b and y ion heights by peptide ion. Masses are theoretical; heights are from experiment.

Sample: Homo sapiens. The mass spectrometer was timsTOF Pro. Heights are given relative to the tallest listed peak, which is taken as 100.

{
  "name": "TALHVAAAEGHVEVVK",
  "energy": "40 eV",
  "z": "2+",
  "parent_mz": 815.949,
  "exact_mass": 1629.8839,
  "MZ": [1208.66, 1157.61, 1109.59, 1058.54, 1038.56, 967.52, 921.48, 864.46, 767.44, 735.41, 710.42, 664.38, 593.34, 573.36, 522.30, 474.29, 423.24, 246.18],
  "I": [50, 6, 100, 14, 55, 42, 54, 38, 48, 28, 47, 39, 53, 30, 50, 54, 48, 75],
  "label": ["y12", "b12", "y11", "b11", "y10", "y9", "b10", "b9", "y7", "b8", "y6", "b7", "b6", "y5", "b5", "y4", "b4", "y2"]
}

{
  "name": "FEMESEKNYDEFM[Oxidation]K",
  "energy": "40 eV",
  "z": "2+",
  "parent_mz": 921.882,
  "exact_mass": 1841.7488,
  "MZ": [1402.55, 1306.56, 1273.50, 1158.48, 1090.49, 995.41, 962.39, 848.35, 685.29, 570.26, 537.20, 408.16],
  "I": [53, 62, 60, 98, 55, 47, 52, 52, 55, 57, 100, 92],
  "label": ["b11", "y10", "b10", "b9", "y8", "b8", "y7", "y6", "y5", "y4", "b4", "b3"]
}

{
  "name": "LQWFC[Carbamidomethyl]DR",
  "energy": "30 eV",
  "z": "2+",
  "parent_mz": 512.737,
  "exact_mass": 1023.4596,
  "MZ": [911.38, 783.32, 597.24, 450.18, 428.23, 290.15],
  "I": [30, 100, 37, 26, 24, 18],
  "label": ["y6", "y5", "y4", "y3", "b3", "y2"]
}

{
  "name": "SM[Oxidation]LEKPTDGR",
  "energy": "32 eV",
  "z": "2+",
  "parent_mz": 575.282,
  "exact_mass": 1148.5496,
  "MZ": [918.42, 915.49, 803.40, 802.41, 673.36, 545.27],
  "I": [52, 44, 59, 100, 67, 52],
  "label": ["b8", "y8", "b7", "y7", "y6", "y5"]
}

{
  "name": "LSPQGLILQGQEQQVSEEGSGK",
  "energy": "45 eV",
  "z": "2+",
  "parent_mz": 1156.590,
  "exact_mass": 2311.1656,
  "MZ": [1305.59, 1177.53, 1048.49, 822.51, 709.42, 693.30, 596.34, 426.23, 348.19],
  "I": [79, 79, 47, 54, 82, 69, 83, 77, 100],
  "label": ["y12", "y11", "y10", "b8", "b7", "y7", "b6", "b4", "y4"]
}

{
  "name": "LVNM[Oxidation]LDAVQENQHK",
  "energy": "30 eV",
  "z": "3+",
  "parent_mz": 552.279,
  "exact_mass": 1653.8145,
  "MZ": [1181.59, 1068.51, 953.48, 882.44, 872.45, 783.37, 721.84, 664.82, 655.32, 591.30, 587.32, 474.24, 327.20, 284.17],
  "I": [4, 33, 30, 43, 31, 32, 54, 50, 35, 56, 55, 46, 54, 100],
  "label": ["y10", "y9", "y8", "y7", "b8", "y6", "y12²⁺", "y11²⁺", "y5", "y10²⁺", "b5", "b4", "b3", "y2"]
}

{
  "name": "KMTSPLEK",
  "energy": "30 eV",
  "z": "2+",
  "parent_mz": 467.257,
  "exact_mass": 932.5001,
  "MZ": [805.41, 787.40, 674.37, 658.36, 573.32, 545.28, 486.29, 448.22, 389.24],
  "I": [82, 39, 100, 84, 44, 42, 99, 49, 75],
  "label": ["y7", "b7", "y6", "b6", "y5", "b5", "y4", "b4", "y3"]
}

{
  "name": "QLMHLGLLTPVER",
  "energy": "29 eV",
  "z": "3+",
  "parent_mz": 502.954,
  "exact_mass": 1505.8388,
  "MZ": [997.60, 884.52, 827.50, 793.44, 714.41, 680.35, 623.33, 602.35, 601.33, 567.84, 510.25, 500.28, 403.23, 304.16],
  "I": [26, 28, 63, 68, 25, 15, 39, 33, 62, 60, 31, 100, 28, 36],
  "label": ["y9", "y8", "y7", "b7", "y6", "b6", "b5", "b11²⁺", "y5", "y10²⁺", "b4", "y4", "y3", "y2"]
}

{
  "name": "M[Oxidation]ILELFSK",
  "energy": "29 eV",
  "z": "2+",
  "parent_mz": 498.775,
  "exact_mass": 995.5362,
  "MZ": [849.51, 736.42, 623.34, 616.34, 503.25, 494.30, 381.21, 374.21],
  "I": [30, 58, 100, 39, 32, 65, 84, 71],
  "label": ["y7", "y6", "y5", "b5", "b4", "y4", "y3", "b3"]
}

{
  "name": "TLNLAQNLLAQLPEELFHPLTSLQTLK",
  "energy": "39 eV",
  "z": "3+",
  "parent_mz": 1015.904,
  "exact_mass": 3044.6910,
  "MZ": [1267.20, 1203.18, 1146.15, 1137.66, 1089.61, 1033.07, 1000.60, 933.52, 876.98, 868.49, 641.36, 513.30, 329.18],
  "I": [35, 100, 78, 6, 47, 62, 75, 85, 34, 56, 77, 71, 84],
  "label": ["y22²⁺", "y21²⁺", "y20²⁺", "y10", "y19²⁺", "y18²⁺", "y9", "y16²⁺", "y15²⁺", "b8", "b6", "b5", "b3"]
}